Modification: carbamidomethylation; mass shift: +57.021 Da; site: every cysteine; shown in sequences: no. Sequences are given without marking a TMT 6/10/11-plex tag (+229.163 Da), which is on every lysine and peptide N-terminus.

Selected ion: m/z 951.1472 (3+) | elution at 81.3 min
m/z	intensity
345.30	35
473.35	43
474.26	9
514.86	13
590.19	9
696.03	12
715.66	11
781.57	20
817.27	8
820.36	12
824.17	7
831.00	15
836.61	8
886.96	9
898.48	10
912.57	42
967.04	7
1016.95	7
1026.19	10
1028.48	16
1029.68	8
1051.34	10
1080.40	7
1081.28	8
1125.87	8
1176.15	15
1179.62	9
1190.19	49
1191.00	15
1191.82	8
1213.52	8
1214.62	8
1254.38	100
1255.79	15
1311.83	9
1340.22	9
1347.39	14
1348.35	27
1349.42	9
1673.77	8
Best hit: DPNTYFIVGTAMVYPEEAEPK, carrying a sodium ion in place of a proton (+21.982 Da) at an undetermined site
Confidence: low, 40%
Competing matches: something unlisted - low, 60%
Precursor neutral mass: 2850.420 Da
Fragment assignments:
345.30	35	b1
473.35	43	y2
474.26	9	y2 isotope
514.86	13	n/a
590.19	9	n/a
696.03	12	b11-H2O^2+
715.66	11	n/a
781.57	20	n/a
817.27	8	n/a
820.36	12	b5
824.17	7	n/a
831.00	15	n/a
836.61	8	n/a
886.96	9	n/a
898.48	10	n/a
912.57	42	n/a
967.04	7	n/a
1016.95	7	y16^2+
1026.19	10	n/a
1028.48	16	n/a
1029.68	8	n/a
1051.34	10	n/a
1080.40	7	b7
1081.28	8	b17-H2O^2+
1125.87	8	b18^2+
1176.15	15	n/a
1179.62	9	b8
1190.19	49	b19^2+
1191.00	15	n/a
1191.82	8	n/a
1213.52	8	y8
1214.62	8	y8 isotope
1254.38	100	y20^2+
1255.79	15	n/a
1311.83	9	n/a
1340.22	9	n/a
1347.39	14	n/a
1348.35	27	n/a
1349.42	9	n/a
1673.77	8	n/a

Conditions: The study covers Homo sapiens and Mus musculus. Sample conditions: material: sorted blood reticulocytes; method: TMT multiplexed, SPS-MS3 with FAIMS; fraction: BPRP fraction 06. Digested with trypsin. The peptide ions were fragmented by CID. Low-resolution MS/MS; allow 0.5 m/z on fragment masses.